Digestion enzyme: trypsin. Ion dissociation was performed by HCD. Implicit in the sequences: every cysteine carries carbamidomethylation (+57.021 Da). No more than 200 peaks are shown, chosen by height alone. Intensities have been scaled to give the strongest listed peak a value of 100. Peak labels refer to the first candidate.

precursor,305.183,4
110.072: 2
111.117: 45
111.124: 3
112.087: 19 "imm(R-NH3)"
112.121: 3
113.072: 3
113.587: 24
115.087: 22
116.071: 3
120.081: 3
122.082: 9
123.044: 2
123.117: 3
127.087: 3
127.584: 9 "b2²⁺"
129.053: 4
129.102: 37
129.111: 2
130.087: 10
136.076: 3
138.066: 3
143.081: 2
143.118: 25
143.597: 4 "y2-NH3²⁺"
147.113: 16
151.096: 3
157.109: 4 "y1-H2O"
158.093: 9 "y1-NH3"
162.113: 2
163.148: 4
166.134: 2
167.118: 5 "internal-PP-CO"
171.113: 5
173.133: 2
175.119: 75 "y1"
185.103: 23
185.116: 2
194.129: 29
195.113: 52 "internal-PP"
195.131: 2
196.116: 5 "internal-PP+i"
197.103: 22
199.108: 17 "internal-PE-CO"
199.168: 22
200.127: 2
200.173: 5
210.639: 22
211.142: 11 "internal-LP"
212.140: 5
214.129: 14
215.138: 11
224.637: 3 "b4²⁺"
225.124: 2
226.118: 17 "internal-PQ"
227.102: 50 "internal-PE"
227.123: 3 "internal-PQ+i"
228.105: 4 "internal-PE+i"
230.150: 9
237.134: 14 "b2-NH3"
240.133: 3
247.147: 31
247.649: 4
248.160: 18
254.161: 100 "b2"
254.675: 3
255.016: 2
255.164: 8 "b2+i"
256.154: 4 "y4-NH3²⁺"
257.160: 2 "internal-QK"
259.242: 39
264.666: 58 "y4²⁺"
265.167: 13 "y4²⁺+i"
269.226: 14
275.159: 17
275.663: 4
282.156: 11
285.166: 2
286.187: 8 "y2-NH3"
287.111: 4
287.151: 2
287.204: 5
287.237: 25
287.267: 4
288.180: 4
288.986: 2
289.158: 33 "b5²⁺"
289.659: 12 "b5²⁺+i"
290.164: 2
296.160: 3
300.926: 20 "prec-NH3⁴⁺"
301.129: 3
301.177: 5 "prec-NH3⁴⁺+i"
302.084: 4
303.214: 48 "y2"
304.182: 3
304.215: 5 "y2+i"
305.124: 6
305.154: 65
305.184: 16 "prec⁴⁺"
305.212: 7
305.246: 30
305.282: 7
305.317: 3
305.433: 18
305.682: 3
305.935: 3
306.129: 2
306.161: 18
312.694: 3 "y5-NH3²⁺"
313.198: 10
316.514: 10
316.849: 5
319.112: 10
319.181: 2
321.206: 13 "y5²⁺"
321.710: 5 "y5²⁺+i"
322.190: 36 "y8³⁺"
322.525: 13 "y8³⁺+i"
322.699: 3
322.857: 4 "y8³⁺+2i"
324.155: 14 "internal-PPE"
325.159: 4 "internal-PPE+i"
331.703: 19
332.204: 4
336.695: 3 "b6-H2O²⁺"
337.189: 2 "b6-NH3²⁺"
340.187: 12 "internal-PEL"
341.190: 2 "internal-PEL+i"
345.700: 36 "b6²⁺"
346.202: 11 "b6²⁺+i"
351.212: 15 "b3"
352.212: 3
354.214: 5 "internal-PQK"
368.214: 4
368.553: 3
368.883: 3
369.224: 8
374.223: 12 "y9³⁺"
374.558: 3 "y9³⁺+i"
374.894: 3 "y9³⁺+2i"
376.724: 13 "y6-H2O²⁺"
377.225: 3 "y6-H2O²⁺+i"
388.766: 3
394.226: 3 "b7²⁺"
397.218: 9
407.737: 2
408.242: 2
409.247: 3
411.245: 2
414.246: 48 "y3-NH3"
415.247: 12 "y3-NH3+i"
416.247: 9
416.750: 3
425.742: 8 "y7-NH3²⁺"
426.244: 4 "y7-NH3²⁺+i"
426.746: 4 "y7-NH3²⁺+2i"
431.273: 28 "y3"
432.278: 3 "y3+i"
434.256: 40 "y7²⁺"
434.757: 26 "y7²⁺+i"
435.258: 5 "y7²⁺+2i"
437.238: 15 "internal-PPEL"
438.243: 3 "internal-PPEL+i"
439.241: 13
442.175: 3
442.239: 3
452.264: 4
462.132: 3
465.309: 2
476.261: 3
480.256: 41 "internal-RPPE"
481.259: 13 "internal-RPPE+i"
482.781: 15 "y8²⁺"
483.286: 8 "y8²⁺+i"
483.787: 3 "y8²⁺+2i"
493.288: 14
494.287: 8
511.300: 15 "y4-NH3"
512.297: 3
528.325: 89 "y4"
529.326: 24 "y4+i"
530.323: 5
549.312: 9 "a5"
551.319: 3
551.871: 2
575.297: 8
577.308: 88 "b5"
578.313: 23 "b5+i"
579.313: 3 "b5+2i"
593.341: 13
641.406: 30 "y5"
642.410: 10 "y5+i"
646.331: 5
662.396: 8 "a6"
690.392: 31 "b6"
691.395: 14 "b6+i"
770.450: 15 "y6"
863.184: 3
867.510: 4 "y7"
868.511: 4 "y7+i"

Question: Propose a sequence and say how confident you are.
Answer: PRPPELPQKR [0.99]